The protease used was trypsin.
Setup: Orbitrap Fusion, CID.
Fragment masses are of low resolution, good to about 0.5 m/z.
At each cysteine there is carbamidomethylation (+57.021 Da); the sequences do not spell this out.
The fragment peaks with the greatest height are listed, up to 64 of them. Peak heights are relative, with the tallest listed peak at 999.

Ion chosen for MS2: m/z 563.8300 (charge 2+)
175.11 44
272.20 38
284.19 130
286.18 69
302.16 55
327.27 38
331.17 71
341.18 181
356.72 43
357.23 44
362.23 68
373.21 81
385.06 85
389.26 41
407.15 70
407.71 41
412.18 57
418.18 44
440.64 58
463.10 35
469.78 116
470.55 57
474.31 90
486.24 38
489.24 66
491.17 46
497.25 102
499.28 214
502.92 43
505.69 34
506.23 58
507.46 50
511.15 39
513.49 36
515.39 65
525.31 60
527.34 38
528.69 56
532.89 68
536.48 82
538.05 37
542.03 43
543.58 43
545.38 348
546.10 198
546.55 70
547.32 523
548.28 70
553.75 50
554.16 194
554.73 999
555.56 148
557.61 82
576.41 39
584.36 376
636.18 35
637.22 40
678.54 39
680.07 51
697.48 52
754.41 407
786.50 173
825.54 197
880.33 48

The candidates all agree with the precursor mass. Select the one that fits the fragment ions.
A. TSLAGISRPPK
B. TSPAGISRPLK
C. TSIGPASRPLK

Option A, TSLAGISRPPK.

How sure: 0.99
Annotated peaks:
- p-H2O^2, 554.73
- y_7, 754.41
- y_5, 584.36
- y_8, 825.54
- y_3, 341.18
- b_8, 786.50
- b_3-H2O, 284.19
- y_9^2, 469.78
- y_4, 497.25
- b_4, 373.21
- b_6-H2O, 525.31
- b_5-H2O, 412.18
- b_3, 302.16
- y_6, 697.48